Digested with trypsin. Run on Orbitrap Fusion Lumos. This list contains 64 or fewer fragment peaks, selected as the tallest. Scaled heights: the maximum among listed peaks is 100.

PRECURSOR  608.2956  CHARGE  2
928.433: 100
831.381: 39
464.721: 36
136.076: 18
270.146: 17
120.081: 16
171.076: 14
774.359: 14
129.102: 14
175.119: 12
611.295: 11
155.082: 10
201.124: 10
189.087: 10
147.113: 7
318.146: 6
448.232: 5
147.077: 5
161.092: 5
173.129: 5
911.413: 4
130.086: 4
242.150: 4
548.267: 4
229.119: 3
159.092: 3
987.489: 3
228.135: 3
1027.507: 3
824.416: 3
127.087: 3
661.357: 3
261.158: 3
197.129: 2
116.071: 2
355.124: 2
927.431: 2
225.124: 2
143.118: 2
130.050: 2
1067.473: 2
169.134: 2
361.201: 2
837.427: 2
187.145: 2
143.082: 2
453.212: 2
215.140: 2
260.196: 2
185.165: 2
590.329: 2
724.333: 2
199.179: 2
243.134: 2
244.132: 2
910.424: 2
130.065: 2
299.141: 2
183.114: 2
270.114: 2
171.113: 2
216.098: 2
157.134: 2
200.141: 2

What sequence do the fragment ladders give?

Precursor (2+) at m/z 608.2956: neutral mass 1214.577 Da.

y ions read from the C-terminal end; the starting point is water plus a proton (19.018):
y1 175.119: +156.101 = R
y2 361.201: +186.082 = W
y3 448.232: +87.031 = S
y4 611.295: +163.063 = Y
y5 774.359: +163.064 = Y
y6 831.381: +57.022 = G
y7 928.433: +97.052 = P
y8 1027.507: +99.074 = V
Delta mass, final y ion to intact peptide (MH+): 188.08 = tentatively G + M, or S + T, order unknown

What the steps support is {188.08}VPGYYSWR; they leave the rest open.

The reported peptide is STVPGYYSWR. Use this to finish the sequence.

188.08: ST, 188.080 by calculation
Peptide mass: 1214.572 Da (calculated).

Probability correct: 0.99
Assignments: 928.433 [y7] | 831.381 [y6] | 464.721 [y7²⁺] | 136.076 [immonium Y] | 270.146 [b3-H2O] | 171.076 [b2-H2O] | 774.359 [y5] | 175.119 [y1] | 611.295 [y4] | 155.082 [int. PG] | 201.124 [int. TV] | 189.087 [b2] | 318.146 [int. PGY] | 448.232 [y3] | 161.092 [a2] | 173.129 [int. TV-CO] | 911.413 [y7-NH3] | 159.092 [immonium W] | 1027.507 [y8] | 127.087 [int. PG-CO] | 197.129 [int. VP] | 169.134 [int. VP-CO] | 361.201 [y2] | 910.424 [y7-H2O] | 183.114 [int. TV-H2O]